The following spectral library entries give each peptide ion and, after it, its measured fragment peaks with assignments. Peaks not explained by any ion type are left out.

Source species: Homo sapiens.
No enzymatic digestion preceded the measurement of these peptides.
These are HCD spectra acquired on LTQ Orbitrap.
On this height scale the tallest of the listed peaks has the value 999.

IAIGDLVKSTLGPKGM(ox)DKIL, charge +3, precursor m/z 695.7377
<pre>
m/z = 986.556 | height = 224 | id = y19++
m/z = 974.524 | height = 118 | id = y9
m/z = 954.555 | height = 120 | id = y19-CH4SO++
m/z = 951.040 | height = 405 | id = y18++
m/z = 921.008 | height = 387 | id = b18++
m/z = 919.040 | height = 214 | id = y18-CH4SO++
m/z = 894.497 | height = 726 | id = y17++
m/z = 885.993 | height = 267 | id = y17-H2O++ isotope
m/z = 885.491 | height = 180 | id = y17-H2O++
m/z = 865.985 | height = 148 | id = y16++
m/z = 862.500 | height = 224 | id = y17-CH4SO++
m/z = 856.963 | height = 154 | id = b17++
m/z = 833.982 | height = 119 | id = y16-CH4SO++
m/z = 751.934 | height = 190 | id = y14++
m/z = 702.396 | height = 127 | id = y13++
m/z = 674.734 | height = 197 | id = prec-CH4SO+++ isotope
m/z = 674.400 | height = 125 | id = prec-CH4SO+++
m/z = 658.375 | height = 346 | id = y19+++ isotope
m/z = 658.041 | height = 237 | id = y19+++
m/z = 634.362 | height = 328 | id = y18+++
m/z = 286.137 | height = 251 | id = int(IGD)
m/z = 245.185 | height = 224 | id = y2
m/z = 185.128 | height = 999 | id = b2
m/z = 157.133 | height = 715 | id = a2
</pre>
P(correct): 99%

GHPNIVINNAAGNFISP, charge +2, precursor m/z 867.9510
<pre>
m/z = 1532.794 | height = 148 | id = b15
m/z = 1419.704 | height = 253 | id = b14
m/z = 1272.639 | height = 393 | id = b13
m/z = 1158.593 | height = 211 | id = b12
m/z = 1101.575 | height = 295 | id = b11
m/z = 1030.539 | height = 374 | id = b10
m/z = 959.501 | height = 190 | id = b9
m/z = 845.463 | height = 182 | id = b8
m/z = 731.419 | height = 350 | id = b7
m/z = 710.357 | height = 537 | id = b14++
m/z = 701.846 | height = 142 | id = b14-NH3++
m/z = 628.310 | height = 141 | id = b13-NH3++
m/z = 618.333 | height = 451 | id = b6
m/z = 519.265 | height = 369 | id = b5
m/z = 515.773 | height = 407 | id = b10++
m/z = 480.253 | height = 274 | id = b9++
m/z = 424.255 | height = 215 | id = int(PNIV)
m/z = 406.182 | height = 156 | id = b4
m/z = 325.185 | height = 315 | id = int(PNI)
m/z = 319.139 | height = 149 | id = int(GNF)
m/z = 203.102 | height = 999 | id = y2
m/z = 195.087 | height = 707 | id = b2
m/z = 120.080 | height = 484 | id = immonium F
m/z = 116.070 | height = 503 | id = y1
</pre>
P(correct): 99%

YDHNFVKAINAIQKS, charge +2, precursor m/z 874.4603
<pre>
m/z = 1514.769 | height = 192 | id = b13
m/z = 1386.710 | height = 501 | id = b12
m/z = 1369.686 | height = 152 | id = b12-NH3
m/z = 1332.757 | height = 237 | id = y12
m/z = 1273.629 | height = 409 | id = b11
m/z = 1256.603 | height = 144 | id = b11-NH3
m/z = 1218.715 | height = 262 | id = y11
m/z = 1202.588 | height = 207 | id = b10
m/z = 1088.549 | height = 398 | id = b9
m/z = 1071.645 | height = 240 | id = y10
m/z = 975.464 | height = 325 | id = b8
m/z = 972.580 | height = 369 | id = y9
m/z = 957.453 | height = 274 | id = b8-H2O
m/z = 904.427 | height = 181 | id = b7
m/z = 865.948 | height = 266 | id = prec-NH3++
m/z = 865.455 | height = 142 | id = prec-H2O++
m/z = 844.486 | height = 240 | id = y8
m/z = 821.937 | height = 125 | id = b14++
m/z = 776.333 | height = 999 | id = b6
m/z = 773.451 | height = 136 | id = y7
m/z = 759.307 | height = 112 | id = b6-NH3
m/z = 757.890 | height = 122 | id = b13++
m/z = 748.339 | height = 202 | id = a6
m/z = 735.412 | height = 363 | id = y13++
m/z = 693.858 | height = 103 | id = b12++
m/z = 677.266 | height = 832 | id = b5
m/z = 660.366 | height = 180 | id = y6
m/z = 649.271 | height = 271 | id = a5
m/z = 637.317 | height = 281 | id = b11++
m/z = 628.804 | height = 117 | id = b11-NH3++
m/z = 546.324 | height = 105 | id = y5
m/z = 530.198 | height = 626 | id = b4
m/z = 502.201 | height = 137 | id = a4
m/z = 475.285 | height = 128 | id = y4
m/z = 416.155 | height = 553 | id = b3
m/z = 399.176 | height = 102 | id = int(HNF)
m/z = 398.144 | height = 202 | id = b3-H2O
m/z = 370.207 | height = 181 | id = int(AINA)
m/z = 362.201 | height = 357 | id = y3
m/z = 345.175 | height = 485 | id = y3-NH3
m/z = 344.192 | height = 422 | id = y3-H2O
m/z = 299.170 | height = 339 | id = int(AIN)
m/z = 257.160 | height = 255 | id = int(QK)
m/z = 252.108 | height = 278 | id = int(HN)
m/z = 242.149 | height = 159 | id = int(IQ)
m/z = 234.144 | height = 758 | id = y2
m/z = 186.086 | height = 132 | id = int(NA)
m/z = 136.075 | height = 128 | id = immonium Y
m/z = 110.071 | height = 368 | id = immonium H
</pre>
P(correct): 99%

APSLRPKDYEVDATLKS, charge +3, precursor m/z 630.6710
<pre>
m/z = 1157.592 | height = 129 | id = b10
m/z = 1025.511 | height = 130 | id = y9
m/z = 909.979 | height = 345 | id = y16++
m/z = 865.487 | height = 221 | id = b8
m/z = 861.454 | height = 977 | id = y15++
m/z = 852.948 | height = 167 | id = y15-NH3++
m/z = 852.446 | height = 107 | id = y15-H2O++
m/z = 828.930 | height = 231 | id = b15++
m/z = 819.926 | height = 203 | id = b15-H2O++
m/z = 817.939 | height = 209 | id = y14++
m/z = 808.930 | height = 118 | id = y14-H2O++
m/z = 772.391 | height = 519 | id = b14++
m/z = 763.383 | height = 661 | id = b14-H2O++
m/z = 761.394 | height = 107 | id = y13++
m/z = 733.409 | height = 306 | id = y7
m/z = 721.865 | height = 247 | id = b13++
m/z = 686.347 | height = 463 | id = b12++
m/z = 634.339 | height = 373 | id = y6
m/z = 628.833 | height = 232 | id = b11++
m/z = 625.000 | height = 222 | id = prec-H2O+++ isotope
m/z = 624.665 | height = 154 | id = prec-H2O+++
m/z = 606.989 | height = 999 | id = y16+++
m/z = 579.300 | height = 278 | id = b10++
m/z = 525.312 | height = 274 | id = b5
m/z = 519.313 | height = 239 | id = y5
m/z = 454.276 | height = 133 | id = int(PSLR)
m/z = 433.246 | height = 118 | id = b8++
m/z = 347.228 | height = 122 | id = y3
m/z = 293.111 | height = 107 | id = int(YE)
m/z = 288.118 | height = 109 | id = int(DAT)
m/z = 270.108 | height = 134 | id = int(DAT-H2O)
m/z = 242.185 | height = 306 | id = int(LK)
m/z = 234.144 | height = 780 | id = y2
m/z = 185.092 | height = 100 | id = int(PS)
m/z = 169.097 | height = 378 | id = b2
m/z = 141.102 | height = 610 | id = a2
m/z = 136.075 | height = 312 | id = immonium Y
</pre>
P(correct): 99%